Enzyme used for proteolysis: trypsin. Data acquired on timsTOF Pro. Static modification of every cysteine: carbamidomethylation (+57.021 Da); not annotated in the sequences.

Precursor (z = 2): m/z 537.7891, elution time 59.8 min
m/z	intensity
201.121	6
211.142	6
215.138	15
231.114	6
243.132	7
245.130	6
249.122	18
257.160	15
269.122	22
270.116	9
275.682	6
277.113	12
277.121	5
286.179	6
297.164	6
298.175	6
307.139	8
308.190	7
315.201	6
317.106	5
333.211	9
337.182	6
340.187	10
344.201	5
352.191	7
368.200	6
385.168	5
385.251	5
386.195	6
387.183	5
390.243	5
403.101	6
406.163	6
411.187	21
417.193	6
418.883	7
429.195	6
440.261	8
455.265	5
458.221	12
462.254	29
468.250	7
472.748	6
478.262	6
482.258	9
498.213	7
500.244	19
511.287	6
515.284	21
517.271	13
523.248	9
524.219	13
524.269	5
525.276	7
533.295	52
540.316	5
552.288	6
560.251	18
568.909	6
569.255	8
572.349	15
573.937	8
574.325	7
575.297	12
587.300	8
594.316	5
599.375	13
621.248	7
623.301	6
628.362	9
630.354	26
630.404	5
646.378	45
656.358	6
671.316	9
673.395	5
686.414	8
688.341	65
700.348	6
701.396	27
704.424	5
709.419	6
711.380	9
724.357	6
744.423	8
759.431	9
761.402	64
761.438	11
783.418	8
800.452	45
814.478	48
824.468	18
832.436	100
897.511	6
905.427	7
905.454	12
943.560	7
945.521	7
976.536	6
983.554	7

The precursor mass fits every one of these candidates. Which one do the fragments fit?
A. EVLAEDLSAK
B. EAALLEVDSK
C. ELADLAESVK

The peptide is ELADLAESVK (C).

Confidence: 0.99
Peaks accounted for: y3 +SVK 333.211 | y4 +E 462.254 | y5 +A 533.295 | y6 +L 646.378 | y7 +D 761.402 | y8 +A 832.436 | y9 +L 945.521 | b2 +EL 243.132 | b4 +AD 429.195 | y3-H2O 315.201 | y5-H2O 515.284 | y6-H2O 628.362 | b4-H2O 411.187 | b5-H2O 524.269 | b7-H2O 724.357 | a2 215.138 | a3 286.179 | int(AESV) 387.183